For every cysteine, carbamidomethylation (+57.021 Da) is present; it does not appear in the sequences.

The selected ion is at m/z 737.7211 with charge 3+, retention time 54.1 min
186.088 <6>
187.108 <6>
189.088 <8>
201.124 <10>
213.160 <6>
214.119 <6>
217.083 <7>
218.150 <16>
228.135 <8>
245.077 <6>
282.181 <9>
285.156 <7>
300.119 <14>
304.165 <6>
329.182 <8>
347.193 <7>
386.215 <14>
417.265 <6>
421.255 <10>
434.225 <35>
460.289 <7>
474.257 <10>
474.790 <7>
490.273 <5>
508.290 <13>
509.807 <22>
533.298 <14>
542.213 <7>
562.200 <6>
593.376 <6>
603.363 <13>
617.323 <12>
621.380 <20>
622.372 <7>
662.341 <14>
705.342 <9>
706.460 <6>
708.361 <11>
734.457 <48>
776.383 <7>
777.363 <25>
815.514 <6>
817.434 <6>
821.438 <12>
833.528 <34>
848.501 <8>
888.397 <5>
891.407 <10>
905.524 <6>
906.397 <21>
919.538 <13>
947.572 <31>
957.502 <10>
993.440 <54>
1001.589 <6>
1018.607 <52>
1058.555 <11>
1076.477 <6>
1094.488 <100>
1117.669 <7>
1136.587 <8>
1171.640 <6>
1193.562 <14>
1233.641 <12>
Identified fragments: {"NA internal": 186.09, "VS internal": 187.11, "TS internal": 189.09, "y(2)-NH3": 201.12, "LV internal": 213.16, "VN internal": 214.12, "SE internal": 217.08, "y(2)": 218.15, "ED internal": 245.08, "VNA internal": 285.16, "y(3)-H2O": 329.18, "y(3)": 347.19, "b(8)^2": 417.27, "b(4)": 421.26, "y(4)": 434.23, "b(5)-H2O": 490.27, "b(5)": 508.29, "b(10)^2": 509.81, "y(5)": 533.30, "a(6)": 593.38, "b(6)-H2O": 603.36, "b(6)": 621.38, "y(6)": 662.34, "a(7)": 706.46, "b(7)": 734.46, "y(7)": 777.36, "b(8)-H2O": 815.51, "b(8)": 833.53, "y(8)-H2O": 888.40, "y(8)": 906.40, "b(9)": 947.57, "y(9)": 993.44, "b(10)-NH3": 1001.59, "b(10)": 1018.61, "y(10)-H2O": 1076.48, "y(10)": 1094.49, "b(11)": 1117.67, "y(11)": 1193.56}
Best hit: GILHSILVNAVTSEDEVSEAK
Est. probability: 0.99
Could also be: n/a
Modifications: none | Theoretical neutral mass: 2210.1430 Da | Explained intensity: 74% | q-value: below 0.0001 | Taxon: Gibberella zeae
Probable co-eluting peptide: FGVLTTEDLIPGGR/2 at m/z 737.89, with b(3) 304.17, y(4) 386.22, y(9) 957.50, y(10) 1058.56, y(11) 1171.64

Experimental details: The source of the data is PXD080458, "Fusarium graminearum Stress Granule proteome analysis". Origin (species): Fusarium graminearum. Conditions of this sample: extract: stress granule-enriched fraction. The protease used was trypsin. Note that the instrument was Q Exactive.